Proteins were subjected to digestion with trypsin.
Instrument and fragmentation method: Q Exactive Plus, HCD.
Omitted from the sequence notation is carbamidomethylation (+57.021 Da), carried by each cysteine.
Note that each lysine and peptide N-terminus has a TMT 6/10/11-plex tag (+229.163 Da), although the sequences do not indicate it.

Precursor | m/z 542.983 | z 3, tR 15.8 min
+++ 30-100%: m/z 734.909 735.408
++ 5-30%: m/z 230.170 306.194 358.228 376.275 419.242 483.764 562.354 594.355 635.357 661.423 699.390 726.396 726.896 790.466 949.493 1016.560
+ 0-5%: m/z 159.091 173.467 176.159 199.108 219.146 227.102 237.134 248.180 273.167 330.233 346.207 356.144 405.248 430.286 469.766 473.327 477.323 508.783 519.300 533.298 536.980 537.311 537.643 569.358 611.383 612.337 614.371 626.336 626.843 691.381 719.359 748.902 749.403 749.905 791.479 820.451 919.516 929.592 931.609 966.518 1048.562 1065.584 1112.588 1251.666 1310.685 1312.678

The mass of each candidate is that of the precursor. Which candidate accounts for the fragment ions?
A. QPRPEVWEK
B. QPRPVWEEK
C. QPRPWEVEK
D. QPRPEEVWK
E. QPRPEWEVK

Option D: QPRPEEVWK. Matching b and y ions: 13 for A, 11 for B, 10 for C, 18 for D and 12 for E.

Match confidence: secure, 99%
Assignments: 562.35: y2 | 376.28: y1 | 635.36: y8++ | 230.17: cleaved tag | 358.23: b1 | 594.36: b3-NH3 | 661.42: y3 | 1016.56: y6 | 306.19: b3++ | 483.76: b6++ | 790.47: y4 | 949.49: b6-NH3 | 419.24: b5++ | 820.45: b5-NH3 | 356.14: int. PEE | 330.23: a1 | 159.09: immonium W | 533.30: b7++ | 227.10: int. PE | 626.84: y8-NH3++ | 537.64: precursor-NH3+++ M+1 | 1048.56: b7-NH3 | 273.17: y2-NH3++ | 537.31: precursor-NH3+++ | 1065.58: b7 | 346.21: b4-NH3++ | 966.52: b6 | 508.78: y6++ | 626.34: b8++ | 536.98: precursor-H2O+++ | 199.11: int. PE-CO | 1251.67: b8 | 611.38: b3 | 919.52: y5